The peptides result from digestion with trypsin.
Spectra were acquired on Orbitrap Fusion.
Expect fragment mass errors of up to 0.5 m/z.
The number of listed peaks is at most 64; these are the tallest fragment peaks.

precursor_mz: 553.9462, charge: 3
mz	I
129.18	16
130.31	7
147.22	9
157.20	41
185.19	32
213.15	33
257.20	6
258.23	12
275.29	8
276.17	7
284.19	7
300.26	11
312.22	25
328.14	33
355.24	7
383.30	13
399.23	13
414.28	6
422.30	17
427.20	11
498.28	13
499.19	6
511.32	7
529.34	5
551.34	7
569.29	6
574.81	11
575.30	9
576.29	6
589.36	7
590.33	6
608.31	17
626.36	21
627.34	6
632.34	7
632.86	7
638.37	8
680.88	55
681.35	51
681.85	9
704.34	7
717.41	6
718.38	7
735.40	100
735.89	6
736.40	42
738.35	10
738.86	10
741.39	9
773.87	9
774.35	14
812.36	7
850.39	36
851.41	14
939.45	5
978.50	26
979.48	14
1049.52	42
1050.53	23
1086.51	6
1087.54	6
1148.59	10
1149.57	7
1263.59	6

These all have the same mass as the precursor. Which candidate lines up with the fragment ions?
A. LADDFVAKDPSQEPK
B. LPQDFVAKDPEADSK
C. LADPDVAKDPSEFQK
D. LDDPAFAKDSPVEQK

Answer: C
The number of matched b and y ions is 6 for A, 3 for B, 21 for C and 6 for D.

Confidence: almost certain
Fragment matches:
- y1-H2O or y2-H2O^2, 129.18
- y1, 147.22
- a2, 157.20
- b2, 185.19
- y2-H2O, 257.20
- y2-NH3, 258.23
- y2, 275.29
- b3, 300.26
- y3, 422.30
- y4, 551.34
- y10^2, 574.81
- y11^2, 632.34
- y5, 638.37
- y12^2, 680.88
- y6-H2O, 717.41
- y6-NH3, 718.38
- y6, 735.40
- y13^2, 738.35
- y14^2, 774.35
- y7, 850.39
- y7 13C, 851.41
- y8, 978.50
- y8 13C, 979.48
- y9, 1049.52
- y9 13C, 1050.53
- y10, 1148.59
- y10 13C, 1149.57
- y11, 1263.59